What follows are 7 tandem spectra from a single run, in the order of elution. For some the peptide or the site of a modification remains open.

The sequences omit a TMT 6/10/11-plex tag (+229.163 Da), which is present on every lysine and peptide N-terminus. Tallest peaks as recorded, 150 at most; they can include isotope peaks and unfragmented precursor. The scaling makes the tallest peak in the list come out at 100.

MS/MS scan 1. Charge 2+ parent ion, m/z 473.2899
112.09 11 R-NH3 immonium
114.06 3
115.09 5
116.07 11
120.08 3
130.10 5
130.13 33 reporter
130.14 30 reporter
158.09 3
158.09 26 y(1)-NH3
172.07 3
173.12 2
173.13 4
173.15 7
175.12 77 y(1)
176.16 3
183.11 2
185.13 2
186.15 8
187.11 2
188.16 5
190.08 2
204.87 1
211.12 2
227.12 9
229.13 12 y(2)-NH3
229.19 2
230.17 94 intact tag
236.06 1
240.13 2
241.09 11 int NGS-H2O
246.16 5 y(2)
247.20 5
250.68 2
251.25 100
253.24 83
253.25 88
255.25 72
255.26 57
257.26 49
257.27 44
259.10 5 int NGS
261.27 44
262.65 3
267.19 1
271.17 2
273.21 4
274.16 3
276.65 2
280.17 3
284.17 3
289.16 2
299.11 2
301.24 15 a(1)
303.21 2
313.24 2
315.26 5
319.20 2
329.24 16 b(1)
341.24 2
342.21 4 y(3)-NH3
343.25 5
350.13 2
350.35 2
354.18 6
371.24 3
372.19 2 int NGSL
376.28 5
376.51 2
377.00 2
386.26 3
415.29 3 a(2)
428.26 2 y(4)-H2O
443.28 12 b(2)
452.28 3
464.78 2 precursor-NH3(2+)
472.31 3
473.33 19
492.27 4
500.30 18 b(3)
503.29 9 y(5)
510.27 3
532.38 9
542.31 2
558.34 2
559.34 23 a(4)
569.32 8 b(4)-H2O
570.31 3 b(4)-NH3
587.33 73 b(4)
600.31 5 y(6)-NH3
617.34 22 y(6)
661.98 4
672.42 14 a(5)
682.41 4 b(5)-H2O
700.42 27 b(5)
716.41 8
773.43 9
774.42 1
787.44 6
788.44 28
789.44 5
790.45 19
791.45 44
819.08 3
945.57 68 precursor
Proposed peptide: VNGSLAR
Probability: 90%
Runners-up: none close
Formula: C37[13C]4H73N12[15N]O12

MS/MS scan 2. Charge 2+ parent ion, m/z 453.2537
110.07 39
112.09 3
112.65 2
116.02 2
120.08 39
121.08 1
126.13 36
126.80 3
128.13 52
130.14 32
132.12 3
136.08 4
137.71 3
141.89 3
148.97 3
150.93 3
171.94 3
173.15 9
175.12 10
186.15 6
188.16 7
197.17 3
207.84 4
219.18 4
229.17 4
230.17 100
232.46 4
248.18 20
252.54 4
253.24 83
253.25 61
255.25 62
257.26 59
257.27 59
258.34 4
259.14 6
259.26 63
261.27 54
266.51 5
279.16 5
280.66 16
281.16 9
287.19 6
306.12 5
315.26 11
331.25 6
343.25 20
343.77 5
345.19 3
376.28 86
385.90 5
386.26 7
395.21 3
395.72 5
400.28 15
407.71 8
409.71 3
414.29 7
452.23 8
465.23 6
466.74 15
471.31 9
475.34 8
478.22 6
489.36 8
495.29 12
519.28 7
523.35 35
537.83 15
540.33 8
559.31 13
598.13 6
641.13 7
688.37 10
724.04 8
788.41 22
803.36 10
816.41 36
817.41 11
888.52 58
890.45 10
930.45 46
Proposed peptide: none found

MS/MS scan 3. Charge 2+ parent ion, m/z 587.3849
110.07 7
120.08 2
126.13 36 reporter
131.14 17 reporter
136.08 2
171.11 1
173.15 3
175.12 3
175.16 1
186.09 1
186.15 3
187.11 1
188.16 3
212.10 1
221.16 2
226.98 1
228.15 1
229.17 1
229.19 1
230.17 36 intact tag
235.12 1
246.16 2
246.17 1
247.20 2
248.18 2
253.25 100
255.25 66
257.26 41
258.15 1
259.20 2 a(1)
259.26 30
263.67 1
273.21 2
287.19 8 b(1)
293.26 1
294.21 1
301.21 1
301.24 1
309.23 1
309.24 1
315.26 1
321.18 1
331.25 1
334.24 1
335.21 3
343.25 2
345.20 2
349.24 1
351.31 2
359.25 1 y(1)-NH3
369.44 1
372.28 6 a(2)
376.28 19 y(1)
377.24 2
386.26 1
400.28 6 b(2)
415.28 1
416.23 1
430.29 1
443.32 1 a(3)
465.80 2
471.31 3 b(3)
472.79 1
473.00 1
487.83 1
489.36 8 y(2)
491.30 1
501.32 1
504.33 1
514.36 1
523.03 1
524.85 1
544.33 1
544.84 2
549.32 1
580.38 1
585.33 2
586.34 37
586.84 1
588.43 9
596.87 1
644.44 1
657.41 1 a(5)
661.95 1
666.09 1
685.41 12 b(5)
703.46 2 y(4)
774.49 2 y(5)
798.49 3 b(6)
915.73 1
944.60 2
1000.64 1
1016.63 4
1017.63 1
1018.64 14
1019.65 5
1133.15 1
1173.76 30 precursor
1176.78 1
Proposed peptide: GLADVIK
Probability: 35%
Runners-up: another sequence or form (confidence 65%)

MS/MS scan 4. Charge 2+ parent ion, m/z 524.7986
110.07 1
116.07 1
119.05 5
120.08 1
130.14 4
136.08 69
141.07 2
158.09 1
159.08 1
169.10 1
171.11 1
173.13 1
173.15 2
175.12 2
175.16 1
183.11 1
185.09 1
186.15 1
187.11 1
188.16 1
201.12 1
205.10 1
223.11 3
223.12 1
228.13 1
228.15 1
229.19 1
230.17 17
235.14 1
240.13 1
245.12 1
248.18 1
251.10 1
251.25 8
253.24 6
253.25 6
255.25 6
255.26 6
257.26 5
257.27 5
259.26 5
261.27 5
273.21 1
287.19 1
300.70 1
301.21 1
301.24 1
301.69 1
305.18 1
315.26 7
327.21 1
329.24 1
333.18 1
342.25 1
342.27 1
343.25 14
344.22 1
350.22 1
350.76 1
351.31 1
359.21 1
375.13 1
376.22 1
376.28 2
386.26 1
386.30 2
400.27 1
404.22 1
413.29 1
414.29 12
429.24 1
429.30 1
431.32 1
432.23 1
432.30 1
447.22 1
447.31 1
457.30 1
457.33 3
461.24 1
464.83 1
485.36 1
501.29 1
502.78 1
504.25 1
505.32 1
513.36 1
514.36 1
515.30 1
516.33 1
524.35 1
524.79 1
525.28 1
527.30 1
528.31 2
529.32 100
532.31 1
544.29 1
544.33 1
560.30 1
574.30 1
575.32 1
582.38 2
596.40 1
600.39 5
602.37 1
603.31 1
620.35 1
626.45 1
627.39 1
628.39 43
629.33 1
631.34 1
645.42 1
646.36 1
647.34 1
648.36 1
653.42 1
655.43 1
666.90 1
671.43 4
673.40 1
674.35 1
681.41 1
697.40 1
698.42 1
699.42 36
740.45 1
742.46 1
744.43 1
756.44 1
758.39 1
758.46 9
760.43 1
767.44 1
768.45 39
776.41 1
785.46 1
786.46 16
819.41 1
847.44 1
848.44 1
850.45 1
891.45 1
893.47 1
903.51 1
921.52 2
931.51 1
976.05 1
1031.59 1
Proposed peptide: unassigned

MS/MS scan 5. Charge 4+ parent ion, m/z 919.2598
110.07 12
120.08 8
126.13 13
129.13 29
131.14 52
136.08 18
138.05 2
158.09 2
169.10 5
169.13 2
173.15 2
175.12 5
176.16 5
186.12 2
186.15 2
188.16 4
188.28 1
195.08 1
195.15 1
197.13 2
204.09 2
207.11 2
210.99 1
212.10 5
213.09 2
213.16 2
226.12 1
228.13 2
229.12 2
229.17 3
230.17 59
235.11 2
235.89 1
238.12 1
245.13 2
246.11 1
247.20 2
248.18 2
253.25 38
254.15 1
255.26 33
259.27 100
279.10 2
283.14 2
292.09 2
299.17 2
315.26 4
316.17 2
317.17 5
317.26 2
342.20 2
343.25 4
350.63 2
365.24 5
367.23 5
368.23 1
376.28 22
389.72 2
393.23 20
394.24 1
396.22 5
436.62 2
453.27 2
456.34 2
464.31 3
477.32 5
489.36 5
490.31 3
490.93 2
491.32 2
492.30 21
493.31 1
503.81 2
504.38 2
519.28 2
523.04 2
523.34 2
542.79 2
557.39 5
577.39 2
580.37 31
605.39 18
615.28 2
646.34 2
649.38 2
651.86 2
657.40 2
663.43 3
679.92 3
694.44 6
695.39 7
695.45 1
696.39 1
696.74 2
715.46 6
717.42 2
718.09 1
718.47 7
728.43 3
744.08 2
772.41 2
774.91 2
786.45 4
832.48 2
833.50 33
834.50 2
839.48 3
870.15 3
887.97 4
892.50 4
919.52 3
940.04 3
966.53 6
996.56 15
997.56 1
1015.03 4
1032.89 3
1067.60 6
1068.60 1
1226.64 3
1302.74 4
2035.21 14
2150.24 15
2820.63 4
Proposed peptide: unknown

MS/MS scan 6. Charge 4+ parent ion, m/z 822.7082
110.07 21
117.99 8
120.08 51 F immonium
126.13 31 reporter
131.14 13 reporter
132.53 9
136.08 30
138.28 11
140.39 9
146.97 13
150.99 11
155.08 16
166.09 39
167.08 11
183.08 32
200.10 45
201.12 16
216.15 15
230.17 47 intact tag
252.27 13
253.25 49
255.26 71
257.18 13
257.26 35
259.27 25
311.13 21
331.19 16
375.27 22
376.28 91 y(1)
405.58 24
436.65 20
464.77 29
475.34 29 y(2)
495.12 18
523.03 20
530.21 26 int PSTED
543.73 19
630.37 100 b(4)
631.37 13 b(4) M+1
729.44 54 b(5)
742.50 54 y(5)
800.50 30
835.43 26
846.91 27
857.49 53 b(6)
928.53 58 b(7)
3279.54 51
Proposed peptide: GTELVQAIADSLFTLPSTEDIDGPLVK
Probability: 90%
Runners-up: none close
Formula: C142[13C]8H245N31[15N]2O48

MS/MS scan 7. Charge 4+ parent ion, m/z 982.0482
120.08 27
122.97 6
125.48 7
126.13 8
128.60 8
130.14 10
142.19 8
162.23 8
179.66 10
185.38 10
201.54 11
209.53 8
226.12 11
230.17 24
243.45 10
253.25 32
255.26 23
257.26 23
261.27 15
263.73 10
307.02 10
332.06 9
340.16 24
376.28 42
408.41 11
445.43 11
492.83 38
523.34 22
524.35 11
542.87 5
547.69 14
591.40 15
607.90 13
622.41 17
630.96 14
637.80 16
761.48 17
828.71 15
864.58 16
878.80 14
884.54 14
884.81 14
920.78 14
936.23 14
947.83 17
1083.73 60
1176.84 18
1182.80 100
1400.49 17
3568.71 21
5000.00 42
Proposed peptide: none found

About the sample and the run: Sample origin: Lathyrus oleraceus subsp. oleraceus. Yellow pea seeds were treated with radio frequency processing and the protein isolate was analysed by TMT-labelled global proteomics. Runs are fractions of two TMT plexes; the mixed conditions are labelled within each run. The sample: material: seed protein isolate. Digestion of the proteins employed trypsin. The peptides were measured on Q Exactive.